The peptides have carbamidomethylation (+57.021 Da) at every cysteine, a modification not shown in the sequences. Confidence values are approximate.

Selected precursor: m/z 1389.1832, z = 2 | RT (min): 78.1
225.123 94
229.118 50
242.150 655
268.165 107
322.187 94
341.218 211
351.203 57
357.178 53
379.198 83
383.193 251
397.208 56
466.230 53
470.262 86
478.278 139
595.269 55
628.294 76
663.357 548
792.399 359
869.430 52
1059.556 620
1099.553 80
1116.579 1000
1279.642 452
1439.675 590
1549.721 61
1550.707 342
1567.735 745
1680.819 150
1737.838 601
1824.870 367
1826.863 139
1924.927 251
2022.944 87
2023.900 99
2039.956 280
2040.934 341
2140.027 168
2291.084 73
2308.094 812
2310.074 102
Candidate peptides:
1) LQVEPAVDTSGIQCYGPGIEGQGVFR (confident, 99%)
Matched intensity: 89%
Bonds covered: 17 of 25
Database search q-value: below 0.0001
Precursor neutral mass: 2776.352 Da
Peaks accounted for: b2-17 (225.12) | VE internal (229.12) | b2 (242.15) | PAV internal (268.17) | y2 (322.19) | b3 (341.22) | QVE internal (357.18) | PAVD internal (383.19) | VEPA internal (397.21) | b4 (470.26) | y4 (478.28) | y6 (663.36) | y7 (792.40) | y16^2 (869.43) | y10 (1059.56) | y11-17 (1099.55) | y11 (1116.58) | y12 (1279.64) | y13 (1439.68) | y14-18 (1549.72) | y14-17 (1550.71) | y14 (1567.74) | y15 (1680.82) | y16 (1737.84) | y17 (1824.87) | y19-18 (2022.94) | y19 (2040.93) | y20 (2140.03) | y22-17 (2291.08) | y22 (2308.09)

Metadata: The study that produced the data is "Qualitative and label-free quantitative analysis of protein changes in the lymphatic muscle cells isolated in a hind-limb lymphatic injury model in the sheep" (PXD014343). organism=Ovis aries. Sample details: material: primary lymphatic muscle cells (cultured); medium: DMEM high glucose with 10% fetal bovine serum; pooling: cells pooled from three sheep by leg of origin. enzyme=trypsin. Measurements were performed with Q Exactive as the instrument.